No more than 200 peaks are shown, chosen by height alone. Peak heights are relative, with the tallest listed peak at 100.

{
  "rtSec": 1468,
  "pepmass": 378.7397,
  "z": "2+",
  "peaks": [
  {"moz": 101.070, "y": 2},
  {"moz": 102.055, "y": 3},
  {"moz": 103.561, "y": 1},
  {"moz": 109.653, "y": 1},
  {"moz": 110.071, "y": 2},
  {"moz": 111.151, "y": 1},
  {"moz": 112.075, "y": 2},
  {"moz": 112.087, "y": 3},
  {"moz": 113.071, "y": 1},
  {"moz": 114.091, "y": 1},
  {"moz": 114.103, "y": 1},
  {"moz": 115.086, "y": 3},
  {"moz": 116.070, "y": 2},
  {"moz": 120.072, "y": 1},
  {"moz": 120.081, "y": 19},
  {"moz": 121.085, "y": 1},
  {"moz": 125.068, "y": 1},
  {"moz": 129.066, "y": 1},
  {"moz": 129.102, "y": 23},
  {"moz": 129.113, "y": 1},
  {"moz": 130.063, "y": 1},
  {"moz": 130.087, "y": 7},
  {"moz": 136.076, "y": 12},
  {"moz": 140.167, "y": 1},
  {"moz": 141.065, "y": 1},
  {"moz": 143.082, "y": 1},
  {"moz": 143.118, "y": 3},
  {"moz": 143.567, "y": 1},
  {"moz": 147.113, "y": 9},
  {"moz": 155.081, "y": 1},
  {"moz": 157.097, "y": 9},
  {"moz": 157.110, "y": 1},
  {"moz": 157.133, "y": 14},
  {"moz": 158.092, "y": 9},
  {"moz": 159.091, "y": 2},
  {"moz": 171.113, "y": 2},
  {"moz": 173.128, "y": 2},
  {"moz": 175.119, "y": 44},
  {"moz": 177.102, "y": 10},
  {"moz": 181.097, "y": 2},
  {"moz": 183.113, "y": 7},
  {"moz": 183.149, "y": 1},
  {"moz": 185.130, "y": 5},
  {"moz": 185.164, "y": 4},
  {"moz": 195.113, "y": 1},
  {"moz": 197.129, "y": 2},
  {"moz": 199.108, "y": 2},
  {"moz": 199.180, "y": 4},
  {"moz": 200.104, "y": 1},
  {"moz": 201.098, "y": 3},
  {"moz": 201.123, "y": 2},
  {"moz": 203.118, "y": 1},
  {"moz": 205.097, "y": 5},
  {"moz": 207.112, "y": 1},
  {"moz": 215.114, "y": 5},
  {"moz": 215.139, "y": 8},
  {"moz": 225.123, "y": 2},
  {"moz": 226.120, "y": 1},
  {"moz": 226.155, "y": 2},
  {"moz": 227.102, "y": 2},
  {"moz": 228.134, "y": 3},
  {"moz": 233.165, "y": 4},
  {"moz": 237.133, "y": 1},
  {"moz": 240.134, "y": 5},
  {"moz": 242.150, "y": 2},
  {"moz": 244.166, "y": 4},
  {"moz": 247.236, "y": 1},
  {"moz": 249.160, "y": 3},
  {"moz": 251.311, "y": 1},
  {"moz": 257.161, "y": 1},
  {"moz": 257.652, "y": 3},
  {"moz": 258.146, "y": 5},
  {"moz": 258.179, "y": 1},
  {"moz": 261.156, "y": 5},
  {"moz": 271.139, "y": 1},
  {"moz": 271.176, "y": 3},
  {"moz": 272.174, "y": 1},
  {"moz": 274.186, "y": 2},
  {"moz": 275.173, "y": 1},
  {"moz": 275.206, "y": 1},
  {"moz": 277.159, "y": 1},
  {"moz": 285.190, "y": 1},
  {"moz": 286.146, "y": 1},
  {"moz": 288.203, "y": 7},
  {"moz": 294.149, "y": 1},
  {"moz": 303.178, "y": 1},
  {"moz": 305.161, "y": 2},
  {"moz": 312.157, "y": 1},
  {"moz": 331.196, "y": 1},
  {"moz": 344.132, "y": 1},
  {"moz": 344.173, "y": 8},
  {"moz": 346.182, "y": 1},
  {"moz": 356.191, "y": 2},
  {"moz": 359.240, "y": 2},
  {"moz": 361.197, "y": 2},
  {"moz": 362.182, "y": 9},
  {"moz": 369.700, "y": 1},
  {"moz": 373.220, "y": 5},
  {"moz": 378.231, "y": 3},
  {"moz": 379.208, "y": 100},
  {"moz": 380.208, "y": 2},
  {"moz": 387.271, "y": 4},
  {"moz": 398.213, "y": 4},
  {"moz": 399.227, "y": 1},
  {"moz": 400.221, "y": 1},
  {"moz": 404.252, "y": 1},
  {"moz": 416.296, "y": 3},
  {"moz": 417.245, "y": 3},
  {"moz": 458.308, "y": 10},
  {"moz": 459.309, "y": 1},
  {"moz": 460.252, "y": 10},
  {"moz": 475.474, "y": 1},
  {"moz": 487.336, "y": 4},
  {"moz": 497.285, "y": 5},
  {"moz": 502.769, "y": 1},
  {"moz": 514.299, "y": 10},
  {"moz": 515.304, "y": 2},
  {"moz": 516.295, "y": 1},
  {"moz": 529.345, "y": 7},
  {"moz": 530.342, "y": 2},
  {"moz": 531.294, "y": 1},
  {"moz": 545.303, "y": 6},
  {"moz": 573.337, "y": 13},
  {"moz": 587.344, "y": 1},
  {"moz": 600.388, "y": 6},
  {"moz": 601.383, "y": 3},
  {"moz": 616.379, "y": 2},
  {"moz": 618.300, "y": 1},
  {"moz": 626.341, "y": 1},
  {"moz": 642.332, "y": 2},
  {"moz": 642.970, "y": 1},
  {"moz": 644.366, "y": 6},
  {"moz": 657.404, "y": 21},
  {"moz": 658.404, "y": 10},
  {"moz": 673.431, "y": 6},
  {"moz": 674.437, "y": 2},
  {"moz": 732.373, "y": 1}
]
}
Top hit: VGAAAVLR
Estimated confidence: 99%
Modified residues: none
Error: -0.7 ppm
Matched intensity: 27%
Residues the ladder does not order: none
Explained peaks:
- 112.087: immonium R-NH3
- 129.102: a2
- 129.113: immonium R
- 157.097: b2
- 157.110: y1-H2O
- 158.092: y1-NH3
- 175.119: y1
- 200.104: int GAA
- 228.134: b3
- 242.150: int AAV
- 271.139: int GAAA
- 271.176: y2-NH3
- 288.203: y2
- 387.271: y3
- 458.308: y4
- 459.309: y4 iso1
- 529.345: y5
- 600.388: y6
- 657.404: y7
- 658.404: y7 iso1

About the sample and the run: Experimental condition: run type: standard. The peptide ions were fragmented by HCD. The peptides are synthetic standards.